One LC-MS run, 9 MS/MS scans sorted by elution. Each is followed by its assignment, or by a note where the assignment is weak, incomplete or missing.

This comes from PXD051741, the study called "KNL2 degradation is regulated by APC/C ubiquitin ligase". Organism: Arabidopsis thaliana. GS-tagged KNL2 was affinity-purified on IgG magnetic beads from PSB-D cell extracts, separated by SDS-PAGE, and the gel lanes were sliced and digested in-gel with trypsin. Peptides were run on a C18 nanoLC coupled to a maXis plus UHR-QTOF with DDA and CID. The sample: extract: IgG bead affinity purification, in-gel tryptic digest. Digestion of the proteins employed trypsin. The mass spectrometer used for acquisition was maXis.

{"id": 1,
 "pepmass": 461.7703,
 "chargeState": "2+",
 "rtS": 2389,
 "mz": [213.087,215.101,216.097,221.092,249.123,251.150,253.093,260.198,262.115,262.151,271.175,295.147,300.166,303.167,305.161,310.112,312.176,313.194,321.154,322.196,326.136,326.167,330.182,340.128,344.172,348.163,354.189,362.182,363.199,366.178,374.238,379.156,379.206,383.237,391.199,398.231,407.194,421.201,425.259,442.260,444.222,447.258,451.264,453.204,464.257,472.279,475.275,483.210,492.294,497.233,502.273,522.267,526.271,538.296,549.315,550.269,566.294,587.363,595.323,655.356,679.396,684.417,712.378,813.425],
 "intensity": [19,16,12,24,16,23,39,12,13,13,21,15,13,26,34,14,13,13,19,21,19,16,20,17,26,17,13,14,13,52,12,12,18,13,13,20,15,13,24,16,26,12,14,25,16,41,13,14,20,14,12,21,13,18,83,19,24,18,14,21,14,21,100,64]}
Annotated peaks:
* 251.150 = b2
* 260.198 = y2
* 348.163 = b3-H2O
* 366.178 = b3
* 453.204 = b4
* 522.267 = a5
* 550.269 = b5
Hits:
#1 HLDSPLLK - 45%

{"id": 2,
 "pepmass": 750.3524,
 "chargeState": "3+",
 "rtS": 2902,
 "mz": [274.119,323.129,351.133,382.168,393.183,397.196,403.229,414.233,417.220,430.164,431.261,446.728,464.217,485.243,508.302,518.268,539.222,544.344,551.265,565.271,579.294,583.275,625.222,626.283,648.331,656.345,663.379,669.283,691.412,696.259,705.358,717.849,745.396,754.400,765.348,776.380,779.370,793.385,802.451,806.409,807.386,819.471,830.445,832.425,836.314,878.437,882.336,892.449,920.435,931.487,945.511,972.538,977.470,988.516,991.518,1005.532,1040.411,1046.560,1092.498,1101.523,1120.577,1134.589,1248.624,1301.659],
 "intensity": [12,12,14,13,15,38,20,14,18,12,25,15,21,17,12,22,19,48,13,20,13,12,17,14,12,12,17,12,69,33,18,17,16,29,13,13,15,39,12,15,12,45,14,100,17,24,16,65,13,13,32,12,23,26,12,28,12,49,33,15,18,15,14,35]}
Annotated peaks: no assignments
Hits: unknown

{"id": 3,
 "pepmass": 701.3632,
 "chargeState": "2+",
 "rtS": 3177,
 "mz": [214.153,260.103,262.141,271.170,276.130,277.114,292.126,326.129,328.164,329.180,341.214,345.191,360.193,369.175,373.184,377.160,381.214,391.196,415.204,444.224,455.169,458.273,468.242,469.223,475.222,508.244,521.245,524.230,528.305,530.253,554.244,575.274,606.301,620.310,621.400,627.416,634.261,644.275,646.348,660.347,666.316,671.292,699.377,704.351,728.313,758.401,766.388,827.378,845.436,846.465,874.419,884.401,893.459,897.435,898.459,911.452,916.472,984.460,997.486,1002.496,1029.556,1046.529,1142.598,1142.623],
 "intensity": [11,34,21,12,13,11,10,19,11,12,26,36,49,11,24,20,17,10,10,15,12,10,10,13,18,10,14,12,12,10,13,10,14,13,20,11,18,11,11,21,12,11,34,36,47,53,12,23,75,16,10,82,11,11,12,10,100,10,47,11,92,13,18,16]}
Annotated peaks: no assignments
Hits: unassigned

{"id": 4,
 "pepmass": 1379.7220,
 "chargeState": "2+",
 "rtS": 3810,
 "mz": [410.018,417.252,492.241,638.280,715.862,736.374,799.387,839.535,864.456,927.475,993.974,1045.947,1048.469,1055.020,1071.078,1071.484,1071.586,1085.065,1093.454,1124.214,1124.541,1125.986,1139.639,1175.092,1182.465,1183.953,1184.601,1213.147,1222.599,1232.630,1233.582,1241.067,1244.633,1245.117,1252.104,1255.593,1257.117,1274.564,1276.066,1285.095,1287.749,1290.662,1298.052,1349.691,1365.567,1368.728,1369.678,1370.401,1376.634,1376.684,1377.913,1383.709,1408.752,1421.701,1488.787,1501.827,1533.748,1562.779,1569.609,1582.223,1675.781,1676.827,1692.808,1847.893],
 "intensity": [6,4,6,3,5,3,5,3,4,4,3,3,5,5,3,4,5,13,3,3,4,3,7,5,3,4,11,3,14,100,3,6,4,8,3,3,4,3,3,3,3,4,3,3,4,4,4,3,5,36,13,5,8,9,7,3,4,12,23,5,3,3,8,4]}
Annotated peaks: no assignments
Hits: not identified

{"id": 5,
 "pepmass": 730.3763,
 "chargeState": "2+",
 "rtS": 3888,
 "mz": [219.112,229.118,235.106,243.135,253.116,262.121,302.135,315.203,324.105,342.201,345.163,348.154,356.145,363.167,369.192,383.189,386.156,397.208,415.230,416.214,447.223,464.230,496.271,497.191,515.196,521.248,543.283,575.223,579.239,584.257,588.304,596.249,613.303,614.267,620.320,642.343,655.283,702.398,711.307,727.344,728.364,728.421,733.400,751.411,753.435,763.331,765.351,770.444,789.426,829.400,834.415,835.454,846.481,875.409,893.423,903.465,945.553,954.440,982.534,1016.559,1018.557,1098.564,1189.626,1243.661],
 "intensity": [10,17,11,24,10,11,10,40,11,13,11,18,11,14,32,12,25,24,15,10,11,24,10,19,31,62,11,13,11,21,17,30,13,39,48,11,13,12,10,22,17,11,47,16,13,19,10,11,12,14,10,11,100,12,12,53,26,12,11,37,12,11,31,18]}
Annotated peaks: no assignments
Hits: unassigned

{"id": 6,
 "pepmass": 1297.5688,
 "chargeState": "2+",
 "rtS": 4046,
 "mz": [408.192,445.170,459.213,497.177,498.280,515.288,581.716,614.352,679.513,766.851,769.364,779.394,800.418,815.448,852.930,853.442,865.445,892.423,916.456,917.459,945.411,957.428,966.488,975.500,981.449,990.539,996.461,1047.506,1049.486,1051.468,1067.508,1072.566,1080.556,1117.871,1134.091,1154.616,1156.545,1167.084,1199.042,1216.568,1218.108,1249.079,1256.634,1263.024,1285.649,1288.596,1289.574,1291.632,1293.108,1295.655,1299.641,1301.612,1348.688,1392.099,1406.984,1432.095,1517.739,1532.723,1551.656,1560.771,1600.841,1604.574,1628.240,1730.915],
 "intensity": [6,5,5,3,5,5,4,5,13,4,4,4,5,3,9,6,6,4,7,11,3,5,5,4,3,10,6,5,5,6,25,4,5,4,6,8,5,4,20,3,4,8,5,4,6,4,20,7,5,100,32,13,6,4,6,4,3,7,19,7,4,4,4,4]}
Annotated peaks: no assignments
Hits: no reliable match

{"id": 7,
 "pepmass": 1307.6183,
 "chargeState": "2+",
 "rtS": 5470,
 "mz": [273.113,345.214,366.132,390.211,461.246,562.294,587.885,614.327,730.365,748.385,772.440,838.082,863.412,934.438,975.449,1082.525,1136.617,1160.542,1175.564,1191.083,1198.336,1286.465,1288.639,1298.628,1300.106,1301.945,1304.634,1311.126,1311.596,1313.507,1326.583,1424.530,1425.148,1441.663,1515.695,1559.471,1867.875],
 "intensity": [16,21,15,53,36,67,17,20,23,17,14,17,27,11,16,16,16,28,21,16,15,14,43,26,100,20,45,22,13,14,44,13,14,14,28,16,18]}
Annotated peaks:
* 390.211 = y3
* 461.246 = y4
* 562.294 = y5
* 730.365 = b7
* 748.385 = y6
* 863.412 = y7
* 934.438 = y8
* 975.449 = b9
* 1175.564 = b11
* 1288.639 = b12
* 1298.628 = precursor-H2O²⁺
* 1326.583 = y11
* 1515.695 = b14-H2O
* 1867.875 = y16-NH3
Hits:
#1 ALSETLDMNSLLNMFADWTASQR - 90%
Explained intensity: 46%
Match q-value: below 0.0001

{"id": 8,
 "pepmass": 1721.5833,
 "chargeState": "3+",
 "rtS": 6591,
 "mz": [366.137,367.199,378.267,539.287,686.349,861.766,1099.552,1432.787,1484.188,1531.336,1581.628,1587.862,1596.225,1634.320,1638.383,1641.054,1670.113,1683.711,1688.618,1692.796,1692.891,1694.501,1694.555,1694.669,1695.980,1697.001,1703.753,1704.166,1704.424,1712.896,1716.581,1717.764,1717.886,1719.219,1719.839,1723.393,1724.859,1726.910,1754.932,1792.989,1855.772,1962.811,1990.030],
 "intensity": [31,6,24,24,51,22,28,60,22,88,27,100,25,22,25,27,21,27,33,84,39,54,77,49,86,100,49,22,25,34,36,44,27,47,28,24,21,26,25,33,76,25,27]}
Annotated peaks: no assignments
Hits: unknown

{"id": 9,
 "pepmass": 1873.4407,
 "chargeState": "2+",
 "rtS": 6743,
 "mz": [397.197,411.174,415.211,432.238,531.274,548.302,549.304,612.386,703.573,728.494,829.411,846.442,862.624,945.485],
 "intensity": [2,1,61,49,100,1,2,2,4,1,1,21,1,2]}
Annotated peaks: no assignments
Hits: unassigned